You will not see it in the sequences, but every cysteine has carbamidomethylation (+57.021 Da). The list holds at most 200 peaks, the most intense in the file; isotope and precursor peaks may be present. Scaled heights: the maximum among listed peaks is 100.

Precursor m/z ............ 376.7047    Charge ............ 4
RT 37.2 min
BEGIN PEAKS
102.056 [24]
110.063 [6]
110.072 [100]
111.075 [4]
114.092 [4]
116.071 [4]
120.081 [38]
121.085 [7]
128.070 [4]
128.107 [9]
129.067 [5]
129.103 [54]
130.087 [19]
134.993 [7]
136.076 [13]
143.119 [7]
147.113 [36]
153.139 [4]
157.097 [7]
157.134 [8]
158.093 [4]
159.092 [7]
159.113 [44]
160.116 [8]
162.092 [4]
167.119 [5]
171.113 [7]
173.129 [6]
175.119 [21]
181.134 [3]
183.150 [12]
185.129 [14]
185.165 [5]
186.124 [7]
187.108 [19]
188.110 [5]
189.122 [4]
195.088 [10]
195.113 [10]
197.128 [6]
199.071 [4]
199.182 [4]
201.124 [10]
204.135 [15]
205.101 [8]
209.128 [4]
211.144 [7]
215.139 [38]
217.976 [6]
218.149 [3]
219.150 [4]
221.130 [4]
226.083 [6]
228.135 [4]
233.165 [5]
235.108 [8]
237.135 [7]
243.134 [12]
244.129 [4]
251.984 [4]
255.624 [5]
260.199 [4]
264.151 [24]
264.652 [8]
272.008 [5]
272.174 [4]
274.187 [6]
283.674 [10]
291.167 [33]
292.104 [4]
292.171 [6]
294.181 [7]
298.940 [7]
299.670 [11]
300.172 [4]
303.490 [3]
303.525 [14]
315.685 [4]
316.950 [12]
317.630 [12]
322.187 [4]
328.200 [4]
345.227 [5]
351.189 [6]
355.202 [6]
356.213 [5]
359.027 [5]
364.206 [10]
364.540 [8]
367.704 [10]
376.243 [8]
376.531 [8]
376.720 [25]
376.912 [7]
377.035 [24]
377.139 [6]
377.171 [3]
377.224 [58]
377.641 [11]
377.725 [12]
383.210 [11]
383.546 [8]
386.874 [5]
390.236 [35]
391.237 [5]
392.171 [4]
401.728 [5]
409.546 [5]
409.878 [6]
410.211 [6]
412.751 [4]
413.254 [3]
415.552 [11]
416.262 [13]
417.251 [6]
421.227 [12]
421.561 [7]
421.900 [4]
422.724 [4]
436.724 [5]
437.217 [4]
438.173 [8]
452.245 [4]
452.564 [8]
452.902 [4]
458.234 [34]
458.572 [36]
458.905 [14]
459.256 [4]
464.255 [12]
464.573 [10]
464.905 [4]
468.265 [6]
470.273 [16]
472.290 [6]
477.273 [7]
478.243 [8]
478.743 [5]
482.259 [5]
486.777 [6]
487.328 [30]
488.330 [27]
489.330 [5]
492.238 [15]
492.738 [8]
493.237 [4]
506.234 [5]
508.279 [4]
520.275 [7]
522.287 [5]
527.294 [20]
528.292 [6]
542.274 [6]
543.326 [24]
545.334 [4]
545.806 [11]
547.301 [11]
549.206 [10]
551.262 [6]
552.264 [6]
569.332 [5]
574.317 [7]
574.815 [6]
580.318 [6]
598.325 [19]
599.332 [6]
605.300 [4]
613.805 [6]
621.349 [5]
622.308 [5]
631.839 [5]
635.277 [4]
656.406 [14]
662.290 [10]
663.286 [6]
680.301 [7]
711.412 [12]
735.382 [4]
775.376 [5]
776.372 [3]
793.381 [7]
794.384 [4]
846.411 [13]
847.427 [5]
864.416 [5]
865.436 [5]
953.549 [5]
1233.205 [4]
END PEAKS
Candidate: LENGHEILAHVSGK [confident, 99%]
Theoretical neutral mass: 1502.7841 Da
Precursor mass error: +3.7 ppm
Explained intensity: 36%
Backbone bonds with an ion: 12 of 13
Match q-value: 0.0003
Protein: Translation initiation factor IF-1 (infA, A0ABT6T9C3)
Residues: 26-39
Precursor neutral mass: 1502.790 Da
Residues whose order the peaks leave open: L1-E2
Annotation: 110.072 is H immonium; 129.103 is y1-H2O; 215.139 is a2; 147.113 is y1; 390.236 is y4; 291.167 is y3; 102.056 is E immonium; 264.151 is y5²⁺; 527.294 is y5; 187.108 is y2-NH3; 130.087 is y1-NH3; 204.135 is y2; 711.412 is y7; 243.134 is b2; 421.227 is y12³⁺; 299.670 is y6²⁺; 383.210 is y11³⁺; 545.806 is y10²⁺; 364.206 is y10³⁺; 662.290 is b6-H2O; 364.540 is y10³⁺ 13C; 438.173 is int ENGH; 264.652 is y5²⁺ 13C; 383.546 is y11³⁺ 13C; 793.381 is b7; 421.561 is y12³⁺ 13C; 680.301 is b6; 477.273 is y9²⁺; 186.124 is y2-H2O; 574.317 is y11²⁺; 551.262 is b5; 292.171 is y3 13C; 528.292 is y5 13C; 580.318 is y6-H2O; 468.265 is y9-H2O²⁺; 574.815 is y11²⁺ 13C; 188.110 is y2-NH3 13C; 953.549 is y9; 775.376 is b7-H2O; 391.237 is y4 13C; 356.213 is y7²⁺; 794.384 is b7 13C; 437.217 is int GHEI; 111.075 is H immonium 13C; 244.129 is int VSG; 322.187 is int LAH; 300.172 is y6²⁺ 13C; 412.751 is y8²⁺; 413.254 is y8²⁺ 13C; 776.372 is b7-H2O 13C

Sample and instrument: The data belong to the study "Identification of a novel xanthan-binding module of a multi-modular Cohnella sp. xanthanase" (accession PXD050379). Organism of origin: Cohnella sp. A xanthan-degrading Cohnella sp. isolate from spoiled food thickener was grown on LB, glucose mineral medium or xanthan mineral medium. Culture supernatant secretomes (three biological replicates per medium) were compared by label-free proteomics to find xanthan-induced enzymes, leading to the xanthanase CspXan9 and its novel CBM66 xanthan-binding module. Protease used: trypsin. The instrument was Q Exactive HF, and the fragmentation method was HCD.